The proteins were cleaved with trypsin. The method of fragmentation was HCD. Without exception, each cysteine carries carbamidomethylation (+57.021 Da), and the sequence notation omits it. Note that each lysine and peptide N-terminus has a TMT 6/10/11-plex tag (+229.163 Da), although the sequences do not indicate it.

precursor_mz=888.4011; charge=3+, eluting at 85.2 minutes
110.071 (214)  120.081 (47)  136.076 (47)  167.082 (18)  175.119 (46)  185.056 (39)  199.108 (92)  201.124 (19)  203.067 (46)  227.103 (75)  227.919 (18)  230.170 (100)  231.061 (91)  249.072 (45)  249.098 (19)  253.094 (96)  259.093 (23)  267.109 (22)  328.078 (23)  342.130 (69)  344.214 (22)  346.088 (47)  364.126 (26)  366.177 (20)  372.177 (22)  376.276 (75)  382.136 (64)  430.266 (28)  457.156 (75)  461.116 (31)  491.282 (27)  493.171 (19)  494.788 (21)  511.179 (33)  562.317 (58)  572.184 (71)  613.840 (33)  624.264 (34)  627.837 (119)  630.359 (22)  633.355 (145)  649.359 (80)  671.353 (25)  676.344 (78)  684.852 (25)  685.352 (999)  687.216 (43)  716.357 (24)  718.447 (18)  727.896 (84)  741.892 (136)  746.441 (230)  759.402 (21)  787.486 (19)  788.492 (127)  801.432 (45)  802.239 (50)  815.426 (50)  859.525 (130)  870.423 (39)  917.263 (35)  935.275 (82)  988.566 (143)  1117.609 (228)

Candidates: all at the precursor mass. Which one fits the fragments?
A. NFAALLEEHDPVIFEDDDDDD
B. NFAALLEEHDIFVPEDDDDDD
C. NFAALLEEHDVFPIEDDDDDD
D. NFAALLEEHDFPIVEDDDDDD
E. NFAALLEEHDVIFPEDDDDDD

Chosen: B (NFAALLEEHDIFVPEDDDDDD). The number of matched b and y ions is 11 for A, 14 for B, 11 for C, 11 for D and 12 for E.

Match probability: 99%
Ions assigned: immonium H (110.071), immonium F (120.081), int PE-CO (199.108), int PE (227.103), intact tag (230.170), y2-H2O+ (231.061), y2+ (249.072), int EH-H2O (249.098), int HD (253.094), int EE (259.093), int EH (267.109), int PED (342.130), b1+ (344.214), y3-H2O+ (346.088), int EHD-H2O (364.126), int HDI (366.177), int LEE (372.177), int EHD (382.136), int PEDD (457.156), y4-H2O+ (461.116), b2+ (491.282), int EEHD (511.179), b3+ (562.317), int PEDDD (572.184), b9++ (627.837), b4+ (633.355), b10-H2O++ (676.344), b10++ (685.352), a5+ (718.447), b11++ (741.892), b5+ (746.441), b12++ (815.426), b6+ (859.525), y8-H2O+ (917.263), y8+ (935.275), b7+ (988.566), b8+ (1117.609)